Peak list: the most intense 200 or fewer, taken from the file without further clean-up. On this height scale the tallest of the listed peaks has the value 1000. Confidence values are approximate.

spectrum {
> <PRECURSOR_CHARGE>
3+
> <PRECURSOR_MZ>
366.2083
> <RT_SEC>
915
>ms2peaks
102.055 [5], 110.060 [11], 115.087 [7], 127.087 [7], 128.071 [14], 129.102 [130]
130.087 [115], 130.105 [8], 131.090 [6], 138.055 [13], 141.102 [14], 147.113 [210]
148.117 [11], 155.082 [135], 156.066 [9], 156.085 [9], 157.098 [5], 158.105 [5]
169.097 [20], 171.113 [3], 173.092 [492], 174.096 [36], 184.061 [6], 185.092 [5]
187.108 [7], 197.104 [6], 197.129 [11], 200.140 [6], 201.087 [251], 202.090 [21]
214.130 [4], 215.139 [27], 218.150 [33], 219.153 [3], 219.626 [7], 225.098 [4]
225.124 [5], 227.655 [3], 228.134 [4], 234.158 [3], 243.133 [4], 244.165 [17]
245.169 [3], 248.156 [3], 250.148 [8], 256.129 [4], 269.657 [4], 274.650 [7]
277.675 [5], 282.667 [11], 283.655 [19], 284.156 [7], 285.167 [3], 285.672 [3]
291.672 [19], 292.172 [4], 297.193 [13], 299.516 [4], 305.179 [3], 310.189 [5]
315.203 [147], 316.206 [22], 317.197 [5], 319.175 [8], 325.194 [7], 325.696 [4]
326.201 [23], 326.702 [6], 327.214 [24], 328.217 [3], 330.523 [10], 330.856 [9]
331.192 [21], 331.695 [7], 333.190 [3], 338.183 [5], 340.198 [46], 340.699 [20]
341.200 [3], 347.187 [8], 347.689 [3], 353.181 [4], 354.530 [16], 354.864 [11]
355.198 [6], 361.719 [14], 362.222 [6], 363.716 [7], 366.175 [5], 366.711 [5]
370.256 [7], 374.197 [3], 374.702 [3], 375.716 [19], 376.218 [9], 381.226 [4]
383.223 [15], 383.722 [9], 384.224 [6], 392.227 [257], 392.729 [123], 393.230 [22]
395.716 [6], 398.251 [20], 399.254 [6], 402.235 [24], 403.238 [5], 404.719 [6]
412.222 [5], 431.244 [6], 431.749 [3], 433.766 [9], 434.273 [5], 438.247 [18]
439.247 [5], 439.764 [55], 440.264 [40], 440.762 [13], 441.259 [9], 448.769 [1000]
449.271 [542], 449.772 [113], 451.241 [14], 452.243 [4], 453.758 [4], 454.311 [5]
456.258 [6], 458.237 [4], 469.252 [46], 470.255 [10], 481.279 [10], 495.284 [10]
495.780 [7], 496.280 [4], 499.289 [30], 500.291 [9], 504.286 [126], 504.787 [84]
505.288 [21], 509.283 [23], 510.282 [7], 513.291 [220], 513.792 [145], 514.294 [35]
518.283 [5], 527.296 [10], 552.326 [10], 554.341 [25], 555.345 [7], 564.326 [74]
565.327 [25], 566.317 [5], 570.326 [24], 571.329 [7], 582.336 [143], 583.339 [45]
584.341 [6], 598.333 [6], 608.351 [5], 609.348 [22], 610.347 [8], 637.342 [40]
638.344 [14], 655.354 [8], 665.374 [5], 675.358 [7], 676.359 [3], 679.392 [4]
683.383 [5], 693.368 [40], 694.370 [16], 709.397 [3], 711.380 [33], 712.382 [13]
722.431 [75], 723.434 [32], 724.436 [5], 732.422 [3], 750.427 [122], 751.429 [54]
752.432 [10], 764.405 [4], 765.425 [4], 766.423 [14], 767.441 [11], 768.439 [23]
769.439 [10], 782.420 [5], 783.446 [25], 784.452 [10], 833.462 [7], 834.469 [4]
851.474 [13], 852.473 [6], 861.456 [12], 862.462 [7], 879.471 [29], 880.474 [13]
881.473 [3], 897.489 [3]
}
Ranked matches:
#1 AELGRAPSPAK (almost certain)
Observed mass: 1095.603 Da
Peak annotations: 102.055 imm(E); 129.102 y1-H2O; 130.087 y1-NH3; 130.105 y1-H2O isotope; 131.090 y1-NH3 isotope; 141.102 internal AP-CO; 147.113 y1; 148.117 y1 isotope; 157.098 internal PS-CO; 158.105 y3 2+; 169.097 internal AP; 171.113 internal LG; 173.092 a2; 174.096 a2 isotope; 185.092 internal PS; 200.140 y2-H2O; 201.087 b2; 202.090 b2 isotope; 214.130 internal GR; 215.139 internal EL-CO; 218.150 y2; 219.153 y2 isotope; 225.124 internal EL-H2O; 243.133 internal EL; 250.148 y5 2+; 256.129 internal APS; 285.167 internal GRA; 297.193 y3-H2O; 299.516 y9 3+; 315.203 y3; 316.206 y3 isotope; 327.214 internal LGR; 328.217 internal LGR isotope; 353.181 b4-H2O; 363.716 y7 2+; 383.223 y8-H2O 2+; 383.722 y8-H2O 2+ isotope; 384.224 y4-H2O; 392.227 y8 2+; 392.729 y8 2+ isotope; 393.230 y8 2+ 2nd isotope; 398.251 internal LGRA; 399.254 internal LGRA isotope; 402.235 y4; 403.238 y4 isotope; 439.764 y9-H2O 2+; 440.264 y9-H2O 2+ isotope; 440.762 y9-H2O 2+ 2nd isotope; 448.769 y9 2+; 449.271 y9 2+ isotope; 449.772 y9 2+ 2nd isotope; 456.258 internal ELGR; 481.279 y5-H2O; 499.289 y5; 500.291 y5 isotope; 504.286 y10-H2O 2+; 504.787 y10-H2O 2+ isotope; 505.288 y10-H2O 2+ 2nd isotope; 509.283 b5-H2O; 510.282 b5-H2O isotope; 513.291 y10 2+; 513.792 y10 2+ isotope; 514.294 y10 2+ 2nd isotope; 527.296 b5; 570.326 y6; 571.329 y6 isotope; 598.333 b6; 709.397 y7-NH3; 764.405 b8-H2O; 766.423 y8-NH3; 782.420 b8; 783.446 y8; 784.452 y8 isotope; 851.474 a9; 852.473 a9 isotope; 861.456 b9-H2O; 862.462 b9-H2O isotope; 879.471 b9; 880.474 b9 isotope; 881.473 b9 2nd isotope

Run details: Fragmentation was done with HCD. The peptides are synthetic standards.